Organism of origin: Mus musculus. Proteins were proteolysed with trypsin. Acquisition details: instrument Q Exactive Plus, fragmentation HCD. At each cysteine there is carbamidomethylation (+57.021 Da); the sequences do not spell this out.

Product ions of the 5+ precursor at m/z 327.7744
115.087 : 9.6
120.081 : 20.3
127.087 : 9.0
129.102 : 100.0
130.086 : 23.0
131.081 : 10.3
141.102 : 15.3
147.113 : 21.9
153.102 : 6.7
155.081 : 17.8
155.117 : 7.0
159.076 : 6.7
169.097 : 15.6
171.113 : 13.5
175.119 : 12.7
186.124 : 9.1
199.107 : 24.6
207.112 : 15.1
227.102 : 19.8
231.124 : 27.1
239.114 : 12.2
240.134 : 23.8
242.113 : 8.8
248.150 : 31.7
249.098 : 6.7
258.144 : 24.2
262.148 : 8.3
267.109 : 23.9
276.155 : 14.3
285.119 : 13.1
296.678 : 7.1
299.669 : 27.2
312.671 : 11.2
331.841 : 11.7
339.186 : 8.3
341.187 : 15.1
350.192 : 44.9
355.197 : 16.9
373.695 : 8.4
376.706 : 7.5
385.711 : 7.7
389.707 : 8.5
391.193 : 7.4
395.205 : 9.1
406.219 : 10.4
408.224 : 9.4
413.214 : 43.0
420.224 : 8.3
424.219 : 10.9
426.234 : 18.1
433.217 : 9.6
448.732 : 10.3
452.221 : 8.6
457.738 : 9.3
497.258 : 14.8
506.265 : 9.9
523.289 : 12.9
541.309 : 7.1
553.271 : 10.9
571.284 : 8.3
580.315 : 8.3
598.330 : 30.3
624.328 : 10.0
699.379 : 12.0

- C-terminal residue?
  Lysine, symbol K.

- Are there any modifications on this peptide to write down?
  None to report.

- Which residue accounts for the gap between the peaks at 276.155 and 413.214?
  The residue mass of histidine (H) is 137.059, which matches the gap of 137.059.

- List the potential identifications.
  TPEKPAPGSATGKHEK [confident, 99%]

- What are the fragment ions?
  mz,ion
127.087,PG-CO internal
129.102,y1-H2O
130.086,y1-NH3
131.081,SA-CO internal
141.102,PA-CO internal
147.113,y1
155.081,PG internal
159.076,SA internal
169.097,PA internal
171.113,a2
186.124,GK internal
199.107,b2
207.112,y3++
227.102,PE internal
239.114,HE-CO internal
242.113,PGS internal
249.098,HE-H2O internal
258.144,y2-H2O
267.109,HE internal
276.155,y2
299.669,y5++
312.671,b6++
341.187,y6-H2O++
350.192,y6++
355.197,PEK internal
376.706,y7-H2O++
385.711,y7++
389.707,b8++
395.205,y3-H2O
413.214,y3
420.224,y8-H2O++
424.219,b9-H2O++
426.234,EKPA internal
448.732,y9-H2O++
452.221,GKHE internal
457.738,y9++
497.258,y10-H2O++
506.265,y10++
523.289,PEKPA internal
541.309,y4
580.315,y5-H2O
598.330,y5
624.328,b6
699.379,y6

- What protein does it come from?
  Ankyrin-2 (Ank2, Q8C8R3), residues 1905 to 1920.

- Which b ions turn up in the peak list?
  b2, b6 and b8.

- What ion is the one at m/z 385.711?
  m/z 385.711 is due to y7++, that is, the last 7 residues (ATGKHEK), charge 2+.

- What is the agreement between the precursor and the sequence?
  -4.1 ppm, based on a calculated m/z of 327.7758.